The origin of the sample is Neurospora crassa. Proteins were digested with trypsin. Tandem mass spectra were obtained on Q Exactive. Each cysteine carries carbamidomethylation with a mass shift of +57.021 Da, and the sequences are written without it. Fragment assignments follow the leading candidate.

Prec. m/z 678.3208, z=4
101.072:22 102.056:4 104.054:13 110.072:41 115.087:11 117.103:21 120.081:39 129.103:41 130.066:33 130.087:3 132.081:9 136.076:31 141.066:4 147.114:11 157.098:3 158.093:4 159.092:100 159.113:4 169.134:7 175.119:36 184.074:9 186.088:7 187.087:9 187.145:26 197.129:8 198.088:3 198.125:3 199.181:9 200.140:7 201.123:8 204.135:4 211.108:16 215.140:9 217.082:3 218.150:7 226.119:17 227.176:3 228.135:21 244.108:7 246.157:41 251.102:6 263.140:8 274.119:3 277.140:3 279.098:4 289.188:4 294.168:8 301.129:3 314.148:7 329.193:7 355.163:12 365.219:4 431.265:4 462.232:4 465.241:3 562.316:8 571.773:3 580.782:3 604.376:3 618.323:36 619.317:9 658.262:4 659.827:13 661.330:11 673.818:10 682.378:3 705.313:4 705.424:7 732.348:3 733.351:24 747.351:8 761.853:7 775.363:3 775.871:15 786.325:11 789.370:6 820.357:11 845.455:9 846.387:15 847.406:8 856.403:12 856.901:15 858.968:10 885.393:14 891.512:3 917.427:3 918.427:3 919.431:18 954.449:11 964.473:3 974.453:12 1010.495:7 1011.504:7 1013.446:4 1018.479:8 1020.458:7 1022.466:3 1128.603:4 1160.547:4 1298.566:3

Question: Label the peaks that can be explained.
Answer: 147.11 y1 +K | 218.15 y2 +A | 289.19 y3 +A | 431.27 y5 +AA | 732.35 y8 +ADD | 789.37 y9 +G | 846.39 y10 +G | 917.43 y11 +A | 974.45 y12 +G | 294.17 b2 +HR | 465.24 b9^2+ | 1160.55 b12 +SSG | 580.78 b12^2+ | 673.82 b13^2+ +W | 747.35 b14^2+ +F | 775.87 b15^2+ +G | 129.10 y1-18 | 130.09 y1-17 | 200.14 y2-18 | 201.12 y2-17 | 277.14 b2-17 | 571.77 b12-18^2+ | 186.09 GAG internal | 301.13 GWG internal | 314.15 NAQ internal | 101.07 Q immonium | 110.07 H immonium | 120.08 F immonium | 159.09 W immonium | 918.43 y11 13C

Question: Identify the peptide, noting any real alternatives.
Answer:
1) HRPAPNAQGSSGWFGWGAGGADDAAAAK (high)

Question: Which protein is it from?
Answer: Protein YOP1 (NCU05521, V5ILG0), residues 352 to 379.